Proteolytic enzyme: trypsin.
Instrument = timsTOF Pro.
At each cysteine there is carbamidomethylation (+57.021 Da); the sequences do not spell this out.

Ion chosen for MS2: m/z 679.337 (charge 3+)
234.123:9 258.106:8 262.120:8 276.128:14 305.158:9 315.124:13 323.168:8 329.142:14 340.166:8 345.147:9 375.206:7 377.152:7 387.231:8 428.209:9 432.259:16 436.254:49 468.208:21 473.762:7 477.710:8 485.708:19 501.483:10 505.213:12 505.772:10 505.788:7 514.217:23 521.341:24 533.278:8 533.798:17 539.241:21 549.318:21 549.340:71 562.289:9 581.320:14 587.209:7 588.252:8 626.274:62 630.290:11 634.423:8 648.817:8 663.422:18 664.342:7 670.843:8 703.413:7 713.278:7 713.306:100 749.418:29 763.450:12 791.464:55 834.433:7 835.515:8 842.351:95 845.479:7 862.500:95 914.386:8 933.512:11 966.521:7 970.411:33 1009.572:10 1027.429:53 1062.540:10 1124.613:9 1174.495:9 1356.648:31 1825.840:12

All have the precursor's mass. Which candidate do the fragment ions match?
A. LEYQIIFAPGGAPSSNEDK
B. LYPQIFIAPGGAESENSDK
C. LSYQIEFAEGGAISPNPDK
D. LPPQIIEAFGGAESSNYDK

Candidate D: LPPQIIEAFGGAESSNYDK.

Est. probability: 0.99
Interpreted peaks: 539.241 [y4]; 626.274 [y5 +S]; 713.306 [y6 +S]; 842.351 [y7 +E]; 970.411 [y9 +GA]; 485.708 [y9^2+]; 1027.429 [y10 +G]; 514.217 [y10^2+]; 1174.495 [y11 +F]; 1825.840 [y17]; 436.254 [b4]; 549.340 [b5 +I]; 791.464 [b7 +IE]; 862.500 [b8 +A]; 1009.572 [b9 +F]; 505.213 [y10-H2O^2+]; 845.479 [b8-NH3]; 521.341 [a5]; 258.106 [internal-GAE]; 262.120 [internal-FGG]; 323.168 [internal-PPQ]